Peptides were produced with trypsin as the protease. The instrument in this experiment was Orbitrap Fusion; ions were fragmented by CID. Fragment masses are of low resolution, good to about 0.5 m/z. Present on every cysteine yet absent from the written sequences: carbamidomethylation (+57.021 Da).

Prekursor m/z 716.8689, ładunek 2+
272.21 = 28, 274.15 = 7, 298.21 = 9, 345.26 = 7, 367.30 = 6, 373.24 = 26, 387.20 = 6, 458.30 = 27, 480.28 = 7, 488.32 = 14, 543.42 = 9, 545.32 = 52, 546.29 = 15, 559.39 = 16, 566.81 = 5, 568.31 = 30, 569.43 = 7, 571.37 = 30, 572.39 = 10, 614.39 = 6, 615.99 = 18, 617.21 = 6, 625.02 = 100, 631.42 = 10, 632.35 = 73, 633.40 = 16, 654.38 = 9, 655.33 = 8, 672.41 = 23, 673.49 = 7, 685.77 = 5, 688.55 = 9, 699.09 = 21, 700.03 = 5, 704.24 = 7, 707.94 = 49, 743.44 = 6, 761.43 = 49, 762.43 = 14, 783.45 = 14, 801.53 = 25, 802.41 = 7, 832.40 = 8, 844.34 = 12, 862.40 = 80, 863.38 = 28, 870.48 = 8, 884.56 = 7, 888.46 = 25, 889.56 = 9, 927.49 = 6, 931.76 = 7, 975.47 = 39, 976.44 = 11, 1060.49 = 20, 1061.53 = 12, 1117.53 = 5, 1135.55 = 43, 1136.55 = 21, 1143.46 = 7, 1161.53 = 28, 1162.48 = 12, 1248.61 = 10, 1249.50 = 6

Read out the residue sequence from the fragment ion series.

The neutral mass is 1431.723 Da for the 2+ precursor at m/z 716.8689.

Series: y; read from: C-terminus; start: water plus a proton (19.018):
y2 272.21: +253.19 = a gap that fits P + R (order open)
y3 373.24: +101.03 = T
y4 488.32: +115.08 = D
y5 545.32: +57.00 = G
y6 632.35: +87.03 = S
y7 761.43: +129.08 = E
y8 862.40: +100.97 = T
y9 975.47: +113.07 = L/I
y10 1135.55: +160.08 = C(+57.02)
y11 1248.61: +113.06 = L/I
From the final y ion to the full peptide (MH+): 184.12 = a gap that fits A + L/I, or P + S (order open)

b-ion series, N-terminus onward, starting at 1.007 (a proton):
b 298.21: +297.20 = a gap that fits C(+57.02) + H (order open)
b 458.30: +160.09 = C(+57.02)
b 571.37: +113.07 = L/I
b 672.41: +101.04 = T
b 801.53: +129.12 = E
b 888.46: +86.93 = S
b 1060.49: +172.03 = a gap that fits A + T, or D + G (order open)
b 1161.53: +101.04 = T
From the last b ion up to MH+ less water: 253.19 = a gap that fits P + R (order open)

These steps get as far as {184.12}LCLTESGDT{253.19}, leaving the gaps open. L is written for L/I.

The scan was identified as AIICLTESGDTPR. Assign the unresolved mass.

Gap 184.12 -> AI (184.121)
Gap 253.19 -> PR (253.154)
The peptide's calculated mass is 1431.703 Da.

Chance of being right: 99%
Fragment assignments: 272.21 y2, 373.24 y3, 488.32 y4, 545.32 y5, 632.35 y6, 761.43 y7, 862.40 y8, 975.47 y9, 1135.55 y10, 568.31 y10++, 1248.61 y11, 625.02 y11++, 298.21 b3, 458.30 b4, 571.37 b5, 672.41 b6, 801.53 b7, 888.46 b8, 1060.49 b10, 1161.53 b11, 614.39 y6-H2O, 743.44 y7-H2O, 1117.53 y10-H2O, 559.39 y10-H2O++, 615.99 y11-H2O++, 654.38 b6-H2O, 783.45 b7-H2O, 870.48 b8-H2O, 927.49 b9-H2O, 1143.46 b11-H2O, 543.42 a5, 707.94 precursor-H2O++, 546.29 y5 M+1, 572.39 b5 M+1, 633.40 y6 M+1, 673.49 b6 M+1, 762.43 y7 M+1, 802.41 b7 M+1, 863.38 y8 M+1, 889.56 b8 M+1, 976.44 y9 M+1, 1061.53 b10 M+1, 1136.55 y10 M+1, 1162.48 b11 M+1, 1249.50 y11 M+1